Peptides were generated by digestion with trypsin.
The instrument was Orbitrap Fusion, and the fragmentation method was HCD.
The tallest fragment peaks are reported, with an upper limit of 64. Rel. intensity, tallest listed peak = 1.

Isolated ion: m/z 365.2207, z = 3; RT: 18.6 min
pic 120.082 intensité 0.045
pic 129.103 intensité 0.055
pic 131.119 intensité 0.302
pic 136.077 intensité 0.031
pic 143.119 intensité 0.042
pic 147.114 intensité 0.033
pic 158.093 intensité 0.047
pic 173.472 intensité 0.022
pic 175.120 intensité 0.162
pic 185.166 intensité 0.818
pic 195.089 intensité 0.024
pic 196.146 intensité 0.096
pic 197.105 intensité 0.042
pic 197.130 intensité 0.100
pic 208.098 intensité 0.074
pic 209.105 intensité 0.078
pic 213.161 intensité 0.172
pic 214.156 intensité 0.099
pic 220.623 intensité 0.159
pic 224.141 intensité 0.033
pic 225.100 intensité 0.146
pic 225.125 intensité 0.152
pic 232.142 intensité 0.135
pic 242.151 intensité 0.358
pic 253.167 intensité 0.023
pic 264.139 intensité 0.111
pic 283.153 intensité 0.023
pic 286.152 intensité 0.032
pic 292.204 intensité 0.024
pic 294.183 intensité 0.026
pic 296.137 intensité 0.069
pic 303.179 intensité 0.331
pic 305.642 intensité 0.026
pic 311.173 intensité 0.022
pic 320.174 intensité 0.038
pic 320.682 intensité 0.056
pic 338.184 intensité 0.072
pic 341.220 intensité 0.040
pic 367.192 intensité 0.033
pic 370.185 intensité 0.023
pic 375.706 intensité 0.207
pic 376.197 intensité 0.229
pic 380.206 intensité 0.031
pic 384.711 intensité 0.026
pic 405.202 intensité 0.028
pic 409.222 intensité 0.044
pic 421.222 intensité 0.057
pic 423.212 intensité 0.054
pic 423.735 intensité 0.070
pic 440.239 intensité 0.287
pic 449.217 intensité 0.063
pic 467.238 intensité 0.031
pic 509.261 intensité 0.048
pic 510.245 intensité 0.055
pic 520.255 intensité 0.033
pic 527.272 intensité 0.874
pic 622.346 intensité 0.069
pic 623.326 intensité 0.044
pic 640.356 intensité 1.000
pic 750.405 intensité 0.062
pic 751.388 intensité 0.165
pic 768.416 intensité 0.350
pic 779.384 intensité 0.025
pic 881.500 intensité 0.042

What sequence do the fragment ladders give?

For the precursor at m/z 365.2207 in charge state 3+, the neutral mass is 1092.640 Da.

We read the y series from the C-terminus, starting from water plus a proton (19.018):
y1 175.120: +156.102 = R
y2 232.142: +57.022 = G
y3 303.179: +71.037 = A
y4 440.239: +137.060 = H
y5 527.272: +87.033 = S
y6 640.356: +113.084 = L/I
y7 768.416: +128.060 = Q
y8 881.500: +113.084 = L/I
From the last y ion to the whole peptide (MH+): 212.15 = possibly L/I + V (order not shown)

From these steps alone: <gap 212.15>LQLSHAGR. Read L as L or I.

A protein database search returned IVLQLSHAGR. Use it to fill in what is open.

The gap of 212.15 is IV, calculated 212.152.
Peptide mass: 1092.640 Da (calculated).

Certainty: 0.99
Ion assignments: y6 at 640.356, y5 at 527.272, a2 at 185.166, int(LQ) at 242.151, y7 at 768.416, y3 at 303.179, y4 at 440.239, y7-17(2+) at 376.197, y7-18(2+) at 375.706, b2 at 213.161, y7-17 at 751.388, y1 at 175.120, y4(2+) at 220.623, int(SH) at 225.100, y2 at 232.142, y5(2+) at 264.139, int(LQ-28) at 214.156, int(HA) at 209.105, int(LSH) at 338.184, y6-18 at 622.346, int(SHA) at 296.137, y7-18 at 750.405, y6(2+) at 320.682, y5-17 at 510.245, y4-17 at 423.212, y5-18 at 509.261, y1-17 at 158.093, y6-17 at 623.326, int(LSHA) at 409.222, int(SH-28) at 197.105, y8 at 881.500, int(VLQ) at 341.220, int(LSH-18) at 320.174, y3-17 at 286.152, y7(2+) at 384.711